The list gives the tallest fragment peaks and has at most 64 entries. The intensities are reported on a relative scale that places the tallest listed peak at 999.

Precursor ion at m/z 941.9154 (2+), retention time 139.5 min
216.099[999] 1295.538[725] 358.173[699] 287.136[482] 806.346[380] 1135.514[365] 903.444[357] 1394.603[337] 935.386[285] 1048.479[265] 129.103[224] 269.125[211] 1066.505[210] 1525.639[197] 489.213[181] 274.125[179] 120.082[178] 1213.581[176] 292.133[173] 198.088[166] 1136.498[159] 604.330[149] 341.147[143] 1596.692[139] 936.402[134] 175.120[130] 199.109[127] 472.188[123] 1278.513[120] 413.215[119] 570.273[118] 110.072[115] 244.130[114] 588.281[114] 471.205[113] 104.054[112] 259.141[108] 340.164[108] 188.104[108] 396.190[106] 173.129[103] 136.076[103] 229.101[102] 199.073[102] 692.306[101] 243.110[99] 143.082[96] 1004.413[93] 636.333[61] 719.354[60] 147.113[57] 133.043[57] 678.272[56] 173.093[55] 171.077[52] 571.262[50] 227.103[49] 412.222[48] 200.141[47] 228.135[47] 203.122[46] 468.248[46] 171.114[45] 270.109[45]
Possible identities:
#1 NTAAMVC[+57.0215]SLENRDEC[+57.0215]L (99%)
PTMs: carbamidomethylation on C7 and carbamidomethylation on C15
Molecular formula: C73H123N23O29S3
Theoretical neutral mass: 1881.8019 Da
Mass error: +7.6 ppm
Intensity explained: 70%
Explained peaks: 104.054 is immonium M, 133.043 is immonium C(cam), 143.082 is AA internal, 173.093 is TA internal, 188.104 is a2, 198.088 is b2-H2O, 199.073 is b2-NH3, 216.099 is b2, 244.130 is TAA internal, 259.141 is a3, 269.125 is b3-H2O, 270.109 is b3-NH3, 274.125 is y2-H2O, 287.136 is b3, 292.133 is y2, 340.164 is b4-H2O, 341.147 is b4-NH3, 358.173 is b4, 471.205 is b5-H2O, 472.188 is b5-NH3, 489.213 is b5, 570.273 is b6-H2O, 571.262 is b6-NH3, 588.281 is b6, 692.306 is y5, 806.346 is y6, 935.386 is y7, 1048.479 is y8, 1135.514 is y9, 1278.513 is y10-NH3, 1295.538 is y10, 1394.603 is y11, 1525.639 is y12, 1596.692 is y13

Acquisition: Sample species: Homo sapiens. Conditions of this sample: material: cell line; strain: IOSE397. MS2 fragmentation method: HCD.